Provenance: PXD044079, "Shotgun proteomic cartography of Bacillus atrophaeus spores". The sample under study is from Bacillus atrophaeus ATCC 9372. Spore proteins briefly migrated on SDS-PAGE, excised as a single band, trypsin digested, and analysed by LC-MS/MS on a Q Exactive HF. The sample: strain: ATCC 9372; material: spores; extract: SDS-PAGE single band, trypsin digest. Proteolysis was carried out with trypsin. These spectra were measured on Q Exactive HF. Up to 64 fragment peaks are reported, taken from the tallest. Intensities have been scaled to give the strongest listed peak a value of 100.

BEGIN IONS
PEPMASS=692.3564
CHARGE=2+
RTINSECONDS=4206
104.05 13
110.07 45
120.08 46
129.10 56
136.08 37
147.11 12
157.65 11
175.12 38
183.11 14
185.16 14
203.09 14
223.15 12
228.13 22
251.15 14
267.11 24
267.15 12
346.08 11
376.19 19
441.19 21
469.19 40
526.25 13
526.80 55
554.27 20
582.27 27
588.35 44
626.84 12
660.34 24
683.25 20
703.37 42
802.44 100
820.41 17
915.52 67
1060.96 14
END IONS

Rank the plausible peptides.
MAEHIVDLVSNR
Reliability: 0.99

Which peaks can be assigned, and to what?
| m/z | ion |
|---|---|
| 104.05 | immonium M |
| 110.07 | immonium H |
| 175.12 | y1 |
| 203.09 | b2 |
| 223.15 | int. HI-CO |
| 251.15 | int. HI |
| 267.11 | int. EH |
| 376.19 | y3 |
| 441.19 | a4 |
| 469.19 | b4 |
| 526.80 | y9++ |
| 582.27 | b5 |
| 588.35 | y5 |
| 626.84 | y11++ |
| 703.37 | y6 |
| 802.44 | y7 |
| 915.52 | y8 |

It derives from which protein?
Glycerol-3-phosphate dehydrogenase (BATR1942_02250, A0ABM5LUL1), residues 382 to 393.

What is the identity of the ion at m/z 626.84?
At m/z 626.84 the ion is y11++, which denotes the last 11 residues (AEHIVDLVSNR), charge 2+.